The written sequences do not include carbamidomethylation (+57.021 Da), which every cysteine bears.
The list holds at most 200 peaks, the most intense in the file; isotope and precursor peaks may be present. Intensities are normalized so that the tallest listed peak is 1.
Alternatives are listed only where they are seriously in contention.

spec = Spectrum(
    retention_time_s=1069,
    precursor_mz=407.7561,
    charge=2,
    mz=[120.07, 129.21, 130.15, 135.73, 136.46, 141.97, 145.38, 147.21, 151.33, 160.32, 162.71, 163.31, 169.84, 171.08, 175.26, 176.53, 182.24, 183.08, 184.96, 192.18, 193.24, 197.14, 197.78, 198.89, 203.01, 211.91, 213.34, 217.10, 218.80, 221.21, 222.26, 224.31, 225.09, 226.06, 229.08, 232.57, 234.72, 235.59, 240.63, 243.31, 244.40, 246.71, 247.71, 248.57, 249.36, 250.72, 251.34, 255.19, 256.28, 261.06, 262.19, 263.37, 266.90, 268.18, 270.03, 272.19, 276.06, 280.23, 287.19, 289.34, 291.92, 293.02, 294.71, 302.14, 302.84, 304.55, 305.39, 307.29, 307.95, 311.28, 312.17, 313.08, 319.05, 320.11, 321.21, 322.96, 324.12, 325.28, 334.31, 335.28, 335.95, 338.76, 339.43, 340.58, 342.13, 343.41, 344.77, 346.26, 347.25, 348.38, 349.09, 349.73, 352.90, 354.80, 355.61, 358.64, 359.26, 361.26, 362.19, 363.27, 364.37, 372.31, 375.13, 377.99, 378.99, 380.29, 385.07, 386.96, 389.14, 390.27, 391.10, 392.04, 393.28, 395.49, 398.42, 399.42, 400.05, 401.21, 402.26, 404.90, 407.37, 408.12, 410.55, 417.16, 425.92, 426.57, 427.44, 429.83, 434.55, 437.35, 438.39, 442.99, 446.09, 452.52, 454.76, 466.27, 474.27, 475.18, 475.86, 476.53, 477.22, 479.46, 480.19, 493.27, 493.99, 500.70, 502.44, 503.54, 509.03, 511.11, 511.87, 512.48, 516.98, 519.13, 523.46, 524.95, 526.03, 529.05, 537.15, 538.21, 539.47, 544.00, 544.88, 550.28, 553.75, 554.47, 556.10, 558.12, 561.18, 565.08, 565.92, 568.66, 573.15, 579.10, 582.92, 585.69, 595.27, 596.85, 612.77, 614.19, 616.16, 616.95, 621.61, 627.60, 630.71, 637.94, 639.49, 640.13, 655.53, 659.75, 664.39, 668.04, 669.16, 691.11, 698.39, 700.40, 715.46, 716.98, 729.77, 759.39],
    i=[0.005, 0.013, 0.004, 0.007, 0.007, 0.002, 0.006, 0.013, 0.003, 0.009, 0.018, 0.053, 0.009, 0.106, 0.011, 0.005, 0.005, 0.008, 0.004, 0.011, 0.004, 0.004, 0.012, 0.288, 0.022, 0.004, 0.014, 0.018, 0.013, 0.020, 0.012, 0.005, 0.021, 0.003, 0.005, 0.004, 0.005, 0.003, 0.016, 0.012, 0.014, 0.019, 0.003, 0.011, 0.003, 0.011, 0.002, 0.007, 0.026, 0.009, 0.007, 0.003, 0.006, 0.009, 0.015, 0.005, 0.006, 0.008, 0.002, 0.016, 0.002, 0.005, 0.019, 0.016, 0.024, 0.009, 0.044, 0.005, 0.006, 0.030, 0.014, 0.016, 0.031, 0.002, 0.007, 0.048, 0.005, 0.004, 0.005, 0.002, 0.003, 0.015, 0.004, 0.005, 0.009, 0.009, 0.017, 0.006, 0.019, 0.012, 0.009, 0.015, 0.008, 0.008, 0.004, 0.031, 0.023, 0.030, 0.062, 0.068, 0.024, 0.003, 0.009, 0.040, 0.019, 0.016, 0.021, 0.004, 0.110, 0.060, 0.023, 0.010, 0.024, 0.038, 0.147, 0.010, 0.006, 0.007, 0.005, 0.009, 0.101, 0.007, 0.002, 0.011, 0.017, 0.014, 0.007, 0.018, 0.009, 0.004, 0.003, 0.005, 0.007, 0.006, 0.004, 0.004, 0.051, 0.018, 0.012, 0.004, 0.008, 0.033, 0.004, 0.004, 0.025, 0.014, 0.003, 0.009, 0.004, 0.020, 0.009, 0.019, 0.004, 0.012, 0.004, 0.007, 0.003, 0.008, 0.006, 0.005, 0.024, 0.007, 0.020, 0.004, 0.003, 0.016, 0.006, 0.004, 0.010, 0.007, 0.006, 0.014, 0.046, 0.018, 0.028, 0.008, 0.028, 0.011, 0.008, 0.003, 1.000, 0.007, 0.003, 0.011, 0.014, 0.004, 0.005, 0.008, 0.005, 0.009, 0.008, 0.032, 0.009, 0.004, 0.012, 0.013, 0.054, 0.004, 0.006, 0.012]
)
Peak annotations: y6 (616.16) | b2 (198.89) | p-H2O++ (398.42) | y3 (389.14) | a2 (171.08)
Top candidate: VVGAVIEK 0.98
Molecular formula: C37H67N9O11; Intensity explained: 39%; Taxon: Trichococcus patagoniensis; Neutral mass: 813.498 Da; Order taken from the database: G3-V5, I6-K8

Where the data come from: Organism of origin: Trichococcus patagoniensis. Conditions of this sample: strain: DSM 18806T; material: cells; treatment: growth at 30 °C; extract: French press lysate, in-gel tryptic digest; fraction: gel slice d. The peptides result from digestion with trypsin. Spectra were acquired by CID fragmentation; the instrument was LTQ Orbitrap. Low-resolution MS/MS; allow 0.5 m/z on fragment masses.